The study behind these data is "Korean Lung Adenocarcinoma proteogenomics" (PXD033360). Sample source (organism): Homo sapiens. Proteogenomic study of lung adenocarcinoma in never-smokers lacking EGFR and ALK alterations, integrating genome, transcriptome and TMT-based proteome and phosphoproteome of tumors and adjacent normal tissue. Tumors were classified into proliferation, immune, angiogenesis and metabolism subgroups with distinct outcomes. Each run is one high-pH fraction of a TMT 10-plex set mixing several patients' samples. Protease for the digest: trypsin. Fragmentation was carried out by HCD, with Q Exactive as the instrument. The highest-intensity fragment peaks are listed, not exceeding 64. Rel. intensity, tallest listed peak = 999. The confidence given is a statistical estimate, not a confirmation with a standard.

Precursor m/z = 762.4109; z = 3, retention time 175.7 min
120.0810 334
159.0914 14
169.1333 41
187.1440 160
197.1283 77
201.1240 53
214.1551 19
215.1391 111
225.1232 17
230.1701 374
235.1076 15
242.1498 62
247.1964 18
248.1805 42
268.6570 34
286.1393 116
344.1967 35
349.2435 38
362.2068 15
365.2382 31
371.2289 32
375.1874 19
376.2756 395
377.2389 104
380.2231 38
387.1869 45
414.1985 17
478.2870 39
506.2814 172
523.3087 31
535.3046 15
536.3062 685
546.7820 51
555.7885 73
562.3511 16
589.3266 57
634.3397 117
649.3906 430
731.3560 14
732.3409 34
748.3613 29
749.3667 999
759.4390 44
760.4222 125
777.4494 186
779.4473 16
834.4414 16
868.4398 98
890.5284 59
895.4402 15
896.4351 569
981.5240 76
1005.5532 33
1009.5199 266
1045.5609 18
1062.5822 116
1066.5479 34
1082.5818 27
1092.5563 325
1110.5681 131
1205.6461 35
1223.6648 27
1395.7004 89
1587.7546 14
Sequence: [TMT6plex]-FEQDFLTIGDLQLC[Carbamidomethyl]K[TMT6plex]
Match probability: 99%
Modifications: a TMT 6/10/11-plex tag on the N-terminus, carbamidomethylation on C14 and a TMT 6/10/11-plex tag on K15
Monoisotopic mass: 2284.2179 Da
Share of listed intensity explained: 90%
Bonds covered: 14 of 14
From protein: Pantothenate kinase 2, mitochondrial (PANK2, Q9BZ23)
Protein's organism: Homo sapiens
Precursor neutral mass: 2284.211 Da
Residues whose order the peaks leave open: none
Fragment ions: 749.3667 is b4, 536.3062 is y2, 896.4351 is b5, 649.3906 is y3, 376.2756 is y1, 230.1701 is tag ion, 120.0810 is Imm-F, 1092.5563 is b7-H2O, 1009.5199 is b6, 777.4494 is y4, 506.2814 is b2, 187.1440 is int(LT-CO), 1110.5681 is b7, 760.4222 is y4-NH3, 634.3397 is b3, 1062.5822 is y7, 286.1393 is int(IGD), 215.1391 is int(LT), 377.2389 is b1, 868.4398 is a5, 1395.7004 is b10, 197.1283 is int(LT-H2O), 981.5240 is a6, 242.1498 is int(LQ), 890.5284 is y5, 387.1869 is int(TIGD), 759.4390 is y4-H2O, 478.2870 is a2, 349.2435 is a1, 344.1967 is int(FLT-H2O), 1205.6461 is b8-H2O, 732.3409 is b4-NH3, 268.6570 is y2^2, 1005.5532 is y6, 214.1551 is int(LQ-CO), 1045.5609 is y7-NH3, 414.1985 is int(GDLQ), 362.2068 is int(FLT), 731.3560 is b4-H2O